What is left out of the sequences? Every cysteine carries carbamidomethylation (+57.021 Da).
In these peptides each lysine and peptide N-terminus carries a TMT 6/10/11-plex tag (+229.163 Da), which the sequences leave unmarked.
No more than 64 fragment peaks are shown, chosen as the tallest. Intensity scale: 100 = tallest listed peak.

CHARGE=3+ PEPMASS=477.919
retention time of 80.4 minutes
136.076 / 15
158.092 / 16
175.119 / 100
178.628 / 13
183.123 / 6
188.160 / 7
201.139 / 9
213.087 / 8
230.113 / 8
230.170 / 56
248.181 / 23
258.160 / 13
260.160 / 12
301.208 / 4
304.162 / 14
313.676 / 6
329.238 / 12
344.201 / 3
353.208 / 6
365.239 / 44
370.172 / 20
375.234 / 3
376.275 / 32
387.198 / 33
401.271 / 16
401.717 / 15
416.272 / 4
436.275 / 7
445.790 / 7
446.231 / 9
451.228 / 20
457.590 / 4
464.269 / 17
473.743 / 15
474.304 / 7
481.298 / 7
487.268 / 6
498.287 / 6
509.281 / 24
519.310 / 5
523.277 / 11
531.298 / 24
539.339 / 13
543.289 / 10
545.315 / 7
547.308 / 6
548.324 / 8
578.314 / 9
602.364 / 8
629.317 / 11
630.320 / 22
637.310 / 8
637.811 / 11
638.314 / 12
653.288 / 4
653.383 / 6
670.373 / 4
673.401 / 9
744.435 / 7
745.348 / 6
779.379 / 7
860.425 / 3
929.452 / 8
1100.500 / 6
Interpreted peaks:
| m/z | ion |
|---|---|
| 175.12 | y1 |
| 230.17 | whole tag |
| 387.20 | y3 |
| 531.30 | b3 |
| 630.32 | y6 |
| 370.17 | y3-NH3 |
| 451.23 | y8++ |
| 158.09 | y1-NH3 |
| 473.74 | b7++ |
| 401.72 | b5++ |
| 329.24 | b1 |
| 523.28 | b8++ |
| 629.32 | b10++ |
| 543.29 | y5 |
| 929.45 | b7-NH3 |
| 745.35 | y7 |
| 416.27 | b2 |
| 670.37 | b4-NH3 |
| 344.20 | b4++ |
Suggested sequence: VSN(deam)RDSGVPDR [high]
Formula: C55[13C]4H99N18[15N]O22 | Matched intensity: 46% | Bond coverage: 9 of 10 | Neutral mass: 1430.735 Da | Residues whose order the peaks leave open: P9-D10

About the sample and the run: The sample is from Homo sapiens. Conditions of this sample: material: lung tissue; clinical group: never-smoker lung adenocarcinoma without EGFR or ALK alteration; extract: tryptic peptides, high-pH reversed-phase fraction, global proteome; fraction: 11. Digestion protease: trypsin. Which instrument and fragmentation? Q Exactive and HCD.